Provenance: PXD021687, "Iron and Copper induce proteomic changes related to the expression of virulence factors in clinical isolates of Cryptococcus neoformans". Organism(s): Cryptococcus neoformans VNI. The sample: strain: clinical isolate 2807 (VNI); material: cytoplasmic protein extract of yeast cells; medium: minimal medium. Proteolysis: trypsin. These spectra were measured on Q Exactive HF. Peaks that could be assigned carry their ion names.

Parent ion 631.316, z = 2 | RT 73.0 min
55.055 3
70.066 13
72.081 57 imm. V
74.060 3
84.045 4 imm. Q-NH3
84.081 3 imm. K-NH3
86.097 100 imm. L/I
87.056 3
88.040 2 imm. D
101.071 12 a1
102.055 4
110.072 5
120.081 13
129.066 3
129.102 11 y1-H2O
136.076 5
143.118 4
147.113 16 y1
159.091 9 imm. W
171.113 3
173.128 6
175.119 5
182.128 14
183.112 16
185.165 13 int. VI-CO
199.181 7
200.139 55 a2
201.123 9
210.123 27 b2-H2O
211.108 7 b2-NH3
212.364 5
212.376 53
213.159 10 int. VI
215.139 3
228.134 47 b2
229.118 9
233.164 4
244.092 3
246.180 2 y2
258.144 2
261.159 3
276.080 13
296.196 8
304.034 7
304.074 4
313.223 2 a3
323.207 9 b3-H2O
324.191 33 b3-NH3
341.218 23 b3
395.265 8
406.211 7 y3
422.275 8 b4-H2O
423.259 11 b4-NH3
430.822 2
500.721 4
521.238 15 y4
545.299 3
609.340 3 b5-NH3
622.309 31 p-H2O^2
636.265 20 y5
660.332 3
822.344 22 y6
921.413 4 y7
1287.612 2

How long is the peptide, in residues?
10 residues in total.

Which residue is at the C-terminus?
Lysine, symbol K.

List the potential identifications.
QVIVWDDC[+57.0215]VK
Estimated confidence: 99%

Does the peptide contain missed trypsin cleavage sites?
Missed sites: 0.

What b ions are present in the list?
b2 and b3.

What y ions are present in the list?
y1, y2, y3, y4, y5, y6 and y7.